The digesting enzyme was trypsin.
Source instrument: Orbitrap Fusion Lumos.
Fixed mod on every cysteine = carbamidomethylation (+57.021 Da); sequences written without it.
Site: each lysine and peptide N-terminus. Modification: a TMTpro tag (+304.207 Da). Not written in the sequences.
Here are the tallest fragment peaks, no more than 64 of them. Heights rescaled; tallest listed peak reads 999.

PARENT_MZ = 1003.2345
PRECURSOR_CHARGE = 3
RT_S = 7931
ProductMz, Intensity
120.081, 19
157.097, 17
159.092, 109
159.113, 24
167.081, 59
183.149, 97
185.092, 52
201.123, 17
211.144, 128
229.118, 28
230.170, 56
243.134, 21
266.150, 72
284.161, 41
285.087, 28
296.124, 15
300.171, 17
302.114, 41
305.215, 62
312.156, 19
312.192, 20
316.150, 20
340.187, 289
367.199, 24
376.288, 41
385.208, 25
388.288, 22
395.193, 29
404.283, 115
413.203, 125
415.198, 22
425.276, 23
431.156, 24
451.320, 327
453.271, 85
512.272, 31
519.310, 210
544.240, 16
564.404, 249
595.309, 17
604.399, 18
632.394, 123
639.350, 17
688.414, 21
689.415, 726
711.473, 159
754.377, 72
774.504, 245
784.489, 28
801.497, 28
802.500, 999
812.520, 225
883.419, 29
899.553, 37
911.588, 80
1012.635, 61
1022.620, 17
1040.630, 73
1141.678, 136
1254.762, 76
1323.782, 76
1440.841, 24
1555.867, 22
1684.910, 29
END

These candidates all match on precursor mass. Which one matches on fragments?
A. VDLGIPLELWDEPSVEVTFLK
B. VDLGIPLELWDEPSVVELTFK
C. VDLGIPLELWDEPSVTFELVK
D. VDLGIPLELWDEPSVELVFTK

Answer: A

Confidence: 99%
Peaks accounted for:
451.32: y1+
564.40: y2+
711.47: y3+
812.52: y4+
911.59: y5+
1040.63: y6+
1323.78: y9+
404.28: b1+
519.31: b2+
632.39: b3+
689.42: b4+
802.50: b5+
899.55: b6+
1012.64: b7+
1141.68: b8+
1254.76: b9+
1440.84: b10+
1555.87: b11+
1684.91: b12+
1022.62: y6-H2O+
784.49: b5-H2O+
376.29: a1+
604.40: a3+
774.50: a5+
157.10: int PS-CO
167.08: int PS-H2O
183.15: int IP-CO
185.09: int PS
201.12: int VT
211.14: int IP
229.12: int DL
243.13: int LE
266.15: int PSV-H2O
284.16: int PSV
300.17: int LW
302.11: int WD
316.15: int SVE
340.19: int PLE
413.20: int EPSV
415.20: int LWD
431.16: int WDE
453.27: int IPLE
512.27: int PSVEV
544.24: int ELWD
639.35: int PLELW
754.38: int PLELWD
120.08: F immonium
159.09: W immonium
305.22: intact tag